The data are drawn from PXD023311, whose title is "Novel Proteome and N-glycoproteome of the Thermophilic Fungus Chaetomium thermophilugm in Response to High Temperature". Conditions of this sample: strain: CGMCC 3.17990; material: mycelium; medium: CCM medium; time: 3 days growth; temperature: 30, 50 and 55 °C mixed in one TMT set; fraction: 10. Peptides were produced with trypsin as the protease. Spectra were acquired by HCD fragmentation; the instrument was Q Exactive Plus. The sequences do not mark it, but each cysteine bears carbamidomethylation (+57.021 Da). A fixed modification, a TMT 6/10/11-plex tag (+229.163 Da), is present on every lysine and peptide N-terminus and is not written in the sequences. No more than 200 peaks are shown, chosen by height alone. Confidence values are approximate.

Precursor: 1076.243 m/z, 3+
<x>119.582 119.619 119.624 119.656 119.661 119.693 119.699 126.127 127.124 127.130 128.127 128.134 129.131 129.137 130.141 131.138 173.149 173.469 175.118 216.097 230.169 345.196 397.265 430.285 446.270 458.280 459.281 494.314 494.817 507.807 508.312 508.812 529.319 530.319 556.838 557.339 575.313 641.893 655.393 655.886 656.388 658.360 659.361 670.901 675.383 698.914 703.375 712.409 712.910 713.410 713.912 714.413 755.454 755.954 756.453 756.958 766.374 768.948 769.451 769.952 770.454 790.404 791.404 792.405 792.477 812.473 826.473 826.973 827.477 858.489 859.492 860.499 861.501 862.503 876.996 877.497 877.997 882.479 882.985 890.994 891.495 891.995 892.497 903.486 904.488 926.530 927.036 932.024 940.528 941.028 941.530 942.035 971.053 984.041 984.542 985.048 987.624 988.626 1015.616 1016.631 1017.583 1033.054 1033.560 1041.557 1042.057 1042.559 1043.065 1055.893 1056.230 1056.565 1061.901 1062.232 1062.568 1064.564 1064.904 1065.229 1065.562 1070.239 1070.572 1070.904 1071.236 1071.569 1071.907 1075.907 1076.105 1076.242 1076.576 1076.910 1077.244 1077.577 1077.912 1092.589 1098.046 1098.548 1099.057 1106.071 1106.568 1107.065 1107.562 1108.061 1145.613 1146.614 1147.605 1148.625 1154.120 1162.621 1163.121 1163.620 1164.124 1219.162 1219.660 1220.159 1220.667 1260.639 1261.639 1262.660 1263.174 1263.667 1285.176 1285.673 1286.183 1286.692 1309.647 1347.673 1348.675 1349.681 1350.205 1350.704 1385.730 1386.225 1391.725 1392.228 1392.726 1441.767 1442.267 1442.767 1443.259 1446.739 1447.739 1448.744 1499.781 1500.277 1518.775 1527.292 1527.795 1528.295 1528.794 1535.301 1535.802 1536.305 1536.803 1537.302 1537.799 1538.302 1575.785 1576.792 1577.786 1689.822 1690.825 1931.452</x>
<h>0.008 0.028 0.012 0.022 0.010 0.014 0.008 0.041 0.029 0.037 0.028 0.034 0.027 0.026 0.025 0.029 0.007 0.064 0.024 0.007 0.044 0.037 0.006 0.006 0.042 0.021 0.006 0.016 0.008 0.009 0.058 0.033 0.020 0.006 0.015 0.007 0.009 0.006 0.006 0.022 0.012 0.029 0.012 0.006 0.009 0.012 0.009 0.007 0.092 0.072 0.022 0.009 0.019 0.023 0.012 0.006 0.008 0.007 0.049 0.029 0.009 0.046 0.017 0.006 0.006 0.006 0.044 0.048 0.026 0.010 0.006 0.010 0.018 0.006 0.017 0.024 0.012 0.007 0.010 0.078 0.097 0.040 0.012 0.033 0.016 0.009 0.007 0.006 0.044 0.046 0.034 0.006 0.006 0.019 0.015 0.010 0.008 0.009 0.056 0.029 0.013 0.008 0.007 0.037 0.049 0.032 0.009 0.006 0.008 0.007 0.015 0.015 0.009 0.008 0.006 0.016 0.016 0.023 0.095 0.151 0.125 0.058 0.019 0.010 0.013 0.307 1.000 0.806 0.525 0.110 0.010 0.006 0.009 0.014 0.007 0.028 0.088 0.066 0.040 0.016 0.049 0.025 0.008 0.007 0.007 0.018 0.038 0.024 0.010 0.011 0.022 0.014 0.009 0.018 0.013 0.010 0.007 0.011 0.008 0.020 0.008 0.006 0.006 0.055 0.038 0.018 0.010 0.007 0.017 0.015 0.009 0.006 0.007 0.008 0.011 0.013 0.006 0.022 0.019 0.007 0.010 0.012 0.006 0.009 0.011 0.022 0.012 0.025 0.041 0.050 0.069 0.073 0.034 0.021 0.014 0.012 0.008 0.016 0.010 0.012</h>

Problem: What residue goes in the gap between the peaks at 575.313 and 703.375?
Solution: The gap equals 128.062 and corresponds to glutamine (Q), which has a residue mass of 128.059.

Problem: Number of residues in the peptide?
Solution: Residue count: 25.

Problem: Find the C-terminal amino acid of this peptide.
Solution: Arginine (R).

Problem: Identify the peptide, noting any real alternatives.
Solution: DLAEKPPTNINEVSDELISQEGLTR
Posterior probability: 99%

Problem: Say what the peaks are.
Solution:
y1: 175.118
y4: 446.270
y5: 575.313
y6: 703.375
y7: 790.404
y8: 903.486
y10: 1145.613
y11: 1260.639
y12: 1347.673
y13: 1446.739
y14: 1575.785
y15: 1689.822
y21 2+: 1285.176
y24 2+: 1441.767
b1: 345.196
b2: 458.280
b3: 529.319
b4: 658.360
b5: 1015.616
b5 2+: 508.312
b6 2+: 556.838
b8 2+: 655.886
b9 2+: 712.910
b10 2+: 769.451
b11 2+: 826.473
b12 2+: 890.994
b13 2+: 940.528
b14 2+: 984.041
b15 2+: 1041.557
b16 2+: 1106.071
b17 2+: 1162.621
b18 2+: 1219.162
y20-NH3 2+: 1098.046
b12-NH3 2+: 882.479
a2: 430.285
a5: 987.624
parent-H2O 3+: 1070.239
parent-NH3 3+: 1070.572
parent 3+: 1076.242
internal-TN: 216.097
internal-AEKP: 655.393
whole tag: 230.169
reporter ion: 126.127
reporter ion: 127.124
reporter ion: 127.130
reporter ion: 128.127
reporter ion: 128.134
reporter ion: 129.131
reporter ion: 129.137
reporter ion: 130.141
reporter ion: 131.138
b2 isotope: 459.281
b5 2+ isotope: 508.812
b3 isotope: 530.319
b6 2+ isotope: 557.339
b8 2+ isotope: 656.388
b4 isotope: 659.361
b9 2+ isotope: 713.410
b9 2+ 2nd isotope: 713.912
b9 2+ 3rd isotope: 714.413
b10 2+ isotope: 769.952
b10 2+ 2nd isotope: 770.454
y7 isotope: 791.404
y7 2nd isotope: 792.405
b11 2+ isotope: 826.973
b11 2+ 2nd isotope: 827.477
b12-NH3 2+ isotope: 882.985
b12 2+ isotope: 891.495
b12 2+ 2nd isotope: 891.995
b12 2+ 3rd isotope: 892.497
y8 isotope: 904.488
b13 2+ isotope: 941.028
b13 2+ 2nd isotope: 941.530
b13 2+ 3rd isotope: 942.035
b14 2+ isotope: 984.542
b14 2+ 2nd isotope: 985.048
a5 isotope: 988.626
b15 2+ isotope: 1042.057
b15 2+ 2nd isotope: 1042.559
b15 2+ 3rd isotope: 1043.065
parent-NH3 3+ isotope: 1070.904
parent-NH3 3+ 2nd isotope: 1071.236
parent-NH3 3+ 3rd isotope: 1071.569
parent 3+ isotope: 1076.576
parent 3+ 2nd isotope: 1076.910
parent 3+ 3rd isotope: 1077.244
y20-NH3 2+ isotope: 1098.548
y20-NH3 2+ 2nd isotope: 1099.057
y10 isotope: 1146.614
b17 2+ isotope: 1163.121
b17 2+ 2nd isotope: 1163.620
b17 2+ 3rd isotope: 1164.124
b18 2+ isotope: 1219.660
b18 2+ 2nd isotope: 1220.159
b18 2+ 3rd isotope: 1220.667
y11 isotope: 1261.639
y21 2+ isotope: 1285.673
y21 2+ 2nd isotope: 1286.183
y21 2+ 3rd isotope: 1286.692
y12 isotope: 1348.675
y12 2nd isotope: 1349.681
y24 2+ isotope: 1442.267
y24 2+ 2nd isotope: 1442.767
y24 2+ 3rd isotope: 1443.259
y13 isotope: 1447.739
y13 2nd isotope: 1448.744
y14 isotope: 1576.792
y14 2nd isotope: 1577.786
y15 isotope: 1690.825

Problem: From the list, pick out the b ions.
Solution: b1, b2, b3, b4, b5, b6, b8, b9, b10, b11, b12, b13, b14, b15, b16, b17 and b18.

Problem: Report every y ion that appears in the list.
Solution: y1, y4, y5, y6, y7, y8, y10, y11, y12, y13, y14, y15, y21 and y24.

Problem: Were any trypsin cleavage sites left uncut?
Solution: Missed cleavages: none.